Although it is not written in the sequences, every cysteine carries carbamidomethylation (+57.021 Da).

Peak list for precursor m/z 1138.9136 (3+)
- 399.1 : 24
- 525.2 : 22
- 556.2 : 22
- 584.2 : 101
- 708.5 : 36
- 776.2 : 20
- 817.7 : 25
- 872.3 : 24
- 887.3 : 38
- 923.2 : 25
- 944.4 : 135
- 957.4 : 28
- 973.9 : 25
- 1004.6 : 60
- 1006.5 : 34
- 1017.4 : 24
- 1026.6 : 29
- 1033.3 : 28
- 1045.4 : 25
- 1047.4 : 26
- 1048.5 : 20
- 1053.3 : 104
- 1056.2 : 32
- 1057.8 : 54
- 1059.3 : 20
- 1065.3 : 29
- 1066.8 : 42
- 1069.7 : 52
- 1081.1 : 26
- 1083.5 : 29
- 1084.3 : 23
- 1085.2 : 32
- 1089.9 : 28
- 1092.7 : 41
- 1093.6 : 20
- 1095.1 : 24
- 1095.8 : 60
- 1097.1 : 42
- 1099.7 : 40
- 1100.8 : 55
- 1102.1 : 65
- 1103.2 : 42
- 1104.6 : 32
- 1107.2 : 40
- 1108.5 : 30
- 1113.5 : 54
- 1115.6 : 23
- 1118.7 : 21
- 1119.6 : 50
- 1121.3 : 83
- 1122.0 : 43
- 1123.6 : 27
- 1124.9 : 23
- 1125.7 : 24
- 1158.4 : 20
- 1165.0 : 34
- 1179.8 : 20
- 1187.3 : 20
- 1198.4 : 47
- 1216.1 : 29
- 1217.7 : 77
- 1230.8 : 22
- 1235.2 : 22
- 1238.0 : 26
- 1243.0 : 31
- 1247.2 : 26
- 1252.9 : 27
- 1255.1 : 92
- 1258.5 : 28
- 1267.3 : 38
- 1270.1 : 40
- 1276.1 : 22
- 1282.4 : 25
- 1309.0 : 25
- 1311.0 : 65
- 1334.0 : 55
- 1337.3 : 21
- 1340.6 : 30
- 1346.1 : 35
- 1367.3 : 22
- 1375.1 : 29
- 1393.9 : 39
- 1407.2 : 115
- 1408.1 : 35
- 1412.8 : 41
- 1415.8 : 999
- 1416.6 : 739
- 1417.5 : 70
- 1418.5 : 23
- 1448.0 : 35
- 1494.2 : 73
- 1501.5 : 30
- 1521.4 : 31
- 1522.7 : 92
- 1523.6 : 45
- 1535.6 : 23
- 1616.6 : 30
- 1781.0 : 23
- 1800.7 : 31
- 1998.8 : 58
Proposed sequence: WALGGVPLQCNEMNDITVEQ(deam)GTLYLLTLHK (confidence 85%)
Theoretical neutral mass: 3413.6999 Da
Precursor neutral mass: 3413.719 Da
Order not shown by the fragments: W1-A2, G5-V6, P7-L8, C10-N14, D15-V18, E19-L23, Y24-K30
Fragment annotation: 584.2 b6, 887.3 y7, 923.2 y16^2+, 944.4 y24^3+, 1053.3 y28^3+, 1083.5 y9-18, 1247.2 y21^2+, 1311.0 y22^2+, 1407.2 y24-18^2+, 1415.8 y24^2+, 1494.2 y26^2+, 1522.7 y27^2+, 1998.8 b18

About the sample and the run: Digestion: trypsin. Fragmentation = CID. The fragment scans are low resolution (about ±0.5 m/z).